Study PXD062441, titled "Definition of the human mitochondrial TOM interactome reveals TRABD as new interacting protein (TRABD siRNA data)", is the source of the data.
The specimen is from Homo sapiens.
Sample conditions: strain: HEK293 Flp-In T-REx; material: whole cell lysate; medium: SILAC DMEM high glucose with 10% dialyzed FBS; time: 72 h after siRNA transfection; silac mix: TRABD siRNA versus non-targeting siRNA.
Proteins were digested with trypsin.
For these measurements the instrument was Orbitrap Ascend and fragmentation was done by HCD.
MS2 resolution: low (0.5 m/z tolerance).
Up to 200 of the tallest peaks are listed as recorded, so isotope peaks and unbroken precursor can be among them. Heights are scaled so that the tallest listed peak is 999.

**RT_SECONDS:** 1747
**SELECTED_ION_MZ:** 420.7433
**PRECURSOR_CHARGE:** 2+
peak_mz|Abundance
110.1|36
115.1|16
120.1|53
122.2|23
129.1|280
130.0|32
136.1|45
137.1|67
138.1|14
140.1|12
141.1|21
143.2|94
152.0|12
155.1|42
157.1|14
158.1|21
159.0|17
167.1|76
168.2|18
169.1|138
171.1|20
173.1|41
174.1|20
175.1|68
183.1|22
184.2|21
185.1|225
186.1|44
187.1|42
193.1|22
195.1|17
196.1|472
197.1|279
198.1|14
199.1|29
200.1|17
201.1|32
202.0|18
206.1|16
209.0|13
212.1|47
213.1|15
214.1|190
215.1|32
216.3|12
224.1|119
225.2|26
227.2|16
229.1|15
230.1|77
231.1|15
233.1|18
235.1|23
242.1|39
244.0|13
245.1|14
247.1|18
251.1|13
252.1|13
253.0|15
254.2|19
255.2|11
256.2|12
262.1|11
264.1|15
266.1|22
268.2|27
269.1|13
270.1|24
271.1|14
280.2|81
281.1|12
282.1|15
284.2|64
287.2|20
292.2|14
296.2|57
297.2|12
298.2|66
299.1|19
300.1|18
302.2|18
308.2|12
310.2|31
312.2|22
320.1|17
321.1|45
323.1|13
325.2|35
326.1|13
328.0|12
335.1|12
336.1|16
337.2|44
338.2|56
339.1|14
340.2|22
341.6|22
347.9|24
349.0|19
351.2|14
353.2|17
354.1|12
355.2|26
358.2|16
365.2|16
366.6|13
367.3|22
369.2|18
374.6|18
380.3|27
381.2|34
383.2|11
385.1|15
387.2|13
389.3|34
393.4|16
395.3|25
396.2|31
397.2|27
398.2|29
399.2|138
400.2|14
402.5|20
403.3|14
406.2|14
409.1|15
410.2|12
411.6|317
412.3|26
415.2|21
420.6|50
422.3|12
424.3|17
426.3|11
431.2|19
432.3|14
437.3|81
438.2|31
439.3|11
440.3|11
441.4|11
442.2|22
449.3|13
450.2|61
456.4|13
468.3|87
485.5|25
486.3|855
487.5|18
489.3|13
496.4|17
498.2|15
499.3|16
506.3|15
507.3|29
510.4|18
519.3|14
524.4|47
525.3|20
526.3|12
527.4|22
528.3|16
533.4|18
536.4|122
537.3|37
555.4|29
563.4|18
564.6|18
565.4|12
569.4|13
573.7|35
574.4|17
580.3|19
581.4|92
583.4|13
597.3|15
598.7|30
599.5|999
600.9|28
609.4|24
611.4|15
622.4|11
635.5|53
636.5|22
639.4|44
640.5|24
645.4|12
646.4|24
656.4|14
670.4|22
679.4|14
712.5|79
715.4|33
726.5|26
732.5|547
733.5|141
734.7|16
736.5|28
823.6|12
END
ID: QLLSDVR(+10) 0.55 / QLSLDVR(+10) 0.20
Fragment annotation (best match): y1 +R(+10) 185.1 | y2 +V 284.2 | y3 +D 399.2 | y4 +S 486.3 | y5 +L 599.5 | y6 +L 712.5 | b3 +QLL 355.2 | b4 +S 442.2 | y1-H2O 167.1 | y3-H2O 381.2 | y4-H2O 468.3 | y5-H2O 581.4 | b2-H2O 224.1 | b3-NH3 338.2 | a2 214.1 | precursor-H2O 2+ 411.6 | y3 isotope 400.2 | y4 isotope 487.5